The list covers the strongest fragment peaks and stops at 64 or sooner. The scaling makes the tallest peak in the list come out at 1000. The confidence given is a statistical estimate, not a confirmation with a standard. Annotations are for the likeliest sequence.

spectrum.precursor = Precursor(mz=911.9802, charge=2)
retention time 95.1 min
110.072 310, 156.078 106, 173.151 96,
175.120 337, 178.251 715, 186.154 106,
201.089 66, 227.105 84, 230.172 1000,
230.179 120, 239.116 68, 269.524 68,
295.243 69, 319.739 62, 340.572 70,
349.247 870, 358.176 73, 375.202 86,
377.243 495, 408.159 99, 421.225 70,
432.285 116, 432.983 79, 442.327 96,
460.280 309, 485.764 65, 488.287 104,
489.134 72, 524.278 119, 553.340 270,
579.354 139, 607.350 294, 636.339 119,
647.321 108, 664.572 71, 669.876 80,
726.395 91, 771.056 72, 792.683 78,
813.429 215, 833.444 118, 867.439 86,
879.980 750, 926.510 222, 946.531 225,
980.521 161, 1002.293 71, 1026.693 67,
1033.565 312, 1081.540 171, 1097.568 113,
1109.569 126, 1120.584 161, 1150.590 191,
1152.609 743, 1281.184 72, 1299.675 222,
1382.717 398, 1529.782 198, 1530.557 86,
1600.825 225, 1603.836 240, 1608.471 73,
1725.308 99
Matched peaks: 110.072 (immonium H), 175.120 (y1), 230.172 (intact tag), 349.247 (a1), 358.176 (y3-NH3), 375.202 (y3), 377.243 (b1), 460.280 (b2-CH4SO), 488.287 (y4), 524.278 (b2), 607.350 (b3-CH4SO), 726.395 (y6), 813.429 (y7), 833.444 (b5-CH4SO), 879.980 (precursor-CH4SO^2), 926.510 (y8), 946.531 (b6-CH4SO), 1033.565 (b7-CH4SO), 1097.568 (b7), 1152.609 (y10), 1299.675 (y11), 1382.717 (y12-CH4SO)
Match: [+229.1629]-FM[+15.9949]FPELSHTIAER (prob. 99%)
Modified residues: a TMT 6/10/11-plex tag on the N-terminus and oxidation on M2 | Calculated monoisotopic mass: 1821.9286 Da | Explained intensity: 59% | Backbone bonds with an ion: 9 of 12 | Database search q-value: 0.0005 | Protein's organism: Desulfitobacterium hafniense | Residues whose order the peaks leave open: P4-E5, H8-T9, A11-E12

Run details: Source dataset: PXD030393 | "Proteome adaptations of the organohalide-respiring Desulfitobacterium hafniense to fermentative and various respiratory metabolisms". Species sampled: Desulfitobacterium hafniense DCB-2. Sample details: strain: DCB-2; material: cells; extract: OFF-Gel peptide fraction; fraction: 05. The peptides result from digestion with trypsin. Data were collected with HCD fragmentation on Orbitrap Fusion Lumos.